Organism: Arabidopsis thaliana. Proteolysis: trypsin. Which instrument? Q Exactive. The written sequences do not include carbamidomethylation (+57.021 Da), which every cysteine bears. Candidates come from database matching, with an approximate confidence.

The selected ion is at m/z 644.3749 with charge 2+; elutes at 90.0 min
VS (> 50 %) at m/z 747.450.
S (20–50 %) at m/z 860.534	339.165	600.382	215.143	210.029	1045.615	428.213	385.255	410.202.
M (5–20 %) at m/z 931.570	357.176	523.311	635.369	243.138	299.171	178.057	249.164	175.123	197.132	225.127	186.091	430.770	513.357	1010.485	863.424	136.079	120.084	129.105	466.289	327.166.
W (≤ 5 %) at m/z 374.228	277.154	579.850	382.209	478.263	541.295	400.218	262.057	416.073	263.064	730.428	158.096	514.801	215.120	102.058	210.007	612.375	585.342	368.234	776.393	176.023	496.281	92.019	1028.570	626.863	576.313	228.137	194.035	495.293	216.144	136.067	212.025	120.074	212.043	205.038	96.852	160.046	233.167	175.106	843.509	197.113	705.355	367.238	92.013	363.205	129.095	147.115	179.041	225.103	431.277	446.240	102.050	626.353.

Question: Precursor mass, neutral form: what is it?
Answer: Computed: 1286.735 Da. Method: (m/z − 1.00728) × 2.

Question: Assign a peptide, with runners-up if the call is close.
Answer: ELNAIFSKPLR [almost certain, 99%]

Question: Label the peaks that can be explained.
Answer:
385.255 → y3
600.382 → y5
747.450 → y6
374.228 → y6²⁺
860.534 → y7
430.770 → y7²⁺
931.570 → y8
466.289 → y8²⁺
1045.615 → y9
523.311 → y9²⁺
579.850 → y10²⁺
357.176 → b3
428.213 → b4
541.295 → b5
730.428 → y6-NH3
843.509 → y7-NH3
514.801 → y9-NH3²⁺
339.165 → b3-H2O
410.202 → b4-H2O
400.218 → a4
635.369 → precursor-H2O²⁺
299.171 → int LNA
363.205 → int FSK
446.240 → int NAIF
Probable second peptide in the scan: YLFSAESVSQR, charge 2, m/z 643.82; its peaks: b2 277.154, y5 576.313, y6 705.355, y7 776.393, y8 863.424, y9 1010.485